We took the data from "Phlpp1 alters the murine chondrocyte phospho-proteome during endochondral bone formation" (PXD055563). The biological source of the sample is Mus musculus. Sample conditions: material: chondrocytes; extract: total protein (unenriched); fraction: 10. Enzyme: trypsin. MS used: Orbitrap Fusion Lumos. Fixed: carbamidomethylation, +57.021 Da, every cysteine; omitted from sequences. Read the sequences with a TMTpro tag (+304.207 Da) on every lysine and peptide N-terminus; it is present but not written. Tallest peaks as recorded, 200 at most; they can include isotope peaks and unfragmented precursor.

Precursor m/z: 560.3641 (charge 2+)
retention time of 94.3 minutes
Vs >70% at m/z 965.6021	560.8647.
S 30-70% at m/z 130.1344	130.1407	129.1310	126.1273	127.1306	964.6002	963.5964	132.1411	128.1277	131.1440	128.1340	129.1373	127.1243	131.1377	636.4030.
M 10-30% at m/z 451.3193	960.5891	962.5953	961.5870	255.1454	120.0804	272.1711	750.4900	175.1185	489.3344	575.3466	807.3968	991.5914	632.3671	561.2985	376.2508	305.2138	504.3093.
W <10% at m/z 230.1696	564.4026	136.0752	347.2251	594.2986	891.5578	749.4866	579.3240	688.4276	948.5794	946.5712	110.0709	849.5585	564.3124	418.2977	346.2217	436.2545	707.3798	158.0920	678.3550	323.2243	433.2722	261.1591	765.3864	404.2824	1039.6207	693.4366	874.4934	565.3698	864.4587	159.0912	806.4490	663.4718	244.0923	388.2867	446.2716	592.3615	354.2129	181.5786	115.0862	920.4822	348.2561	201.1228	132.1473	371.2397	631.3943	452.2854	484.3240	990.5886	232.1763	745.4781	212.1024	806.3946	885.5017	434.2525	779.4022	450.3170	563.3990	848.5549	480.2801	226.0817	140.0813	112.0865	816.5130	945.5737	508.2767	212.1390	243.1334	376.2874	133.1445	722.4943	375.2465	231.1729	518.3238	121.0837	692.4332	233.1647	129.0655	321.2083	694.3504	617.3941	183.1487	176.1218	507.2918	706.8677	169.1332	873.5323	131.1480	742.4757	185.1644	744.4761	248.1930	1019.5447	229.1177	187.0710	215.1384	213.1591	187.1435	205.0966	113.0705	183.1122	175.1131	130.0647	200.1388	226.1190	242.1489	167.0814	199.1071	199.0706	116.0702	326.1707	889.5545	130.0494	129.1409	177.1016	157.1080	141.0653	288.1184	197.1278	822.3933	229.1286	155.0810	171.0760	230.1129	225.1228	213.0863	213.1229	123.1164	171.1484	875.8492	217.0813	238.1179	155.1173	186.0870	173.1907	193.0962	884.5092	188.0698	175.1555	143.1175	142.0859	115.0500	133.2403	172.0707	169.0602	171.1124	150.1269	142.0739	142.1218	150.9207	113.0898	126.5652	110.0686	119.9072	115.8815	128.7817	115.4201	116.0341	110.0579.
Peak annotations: 130.1344 (reporter); 130.1407 (reporter); 129.1310 (reporter); 126.1273 (reporter); 127.1306 (reporter); 132.1411 (reporter); 128.1277 (reporter); 131.1440 (reporter); 128.1340 (reporter); 129.1373 (reporter); 127.1243 (reporter); 131.1377 (reporter); 636.4030 (b3); 255.1454 (y2-17); 120.0804 (imm. F); 272.1711 (y2); 175.1185 (y1); 489.3344 (b2); 376.2508 (b1); 305.2138 (tag ion); 749.4866 (b4); 158.0920 (y1-17); 354.2129 (y3-17); 348.2561 (a1); 132.1473 (reporter); 371.2397 (y3); 631.3943 (y5); 484.3240 (y4); 848.5549 (b5); 112.0865 (imm. R-17); 133.1445 (reporter); 121.0837 (imm. F iso1); 176.1218 (y1 iso1); 131.1480 (reporter); 744.4761 (y6); 129.1409 (reporter); 157.1080 (y1-18); 113.0898 (imm. R-17 iso1)
Possible peptides:
* ALFIVPR - probable
Modified residues: only the fixed ones; Precursor error: -0.0 ppm; Explained intensity: 48%; Residues the ladder does not order: none
Apparently also in the isolation window: MQNELVVLK, charge 3, m/z 561.34; its peaks: 451.3193 (y1); 564.3124 (b2); 564.4026 (y2); 663.4718 (y3); 678.3550 (b3); 807.3968 (b4); 920.4822 (b5); 1019.5447 (b6)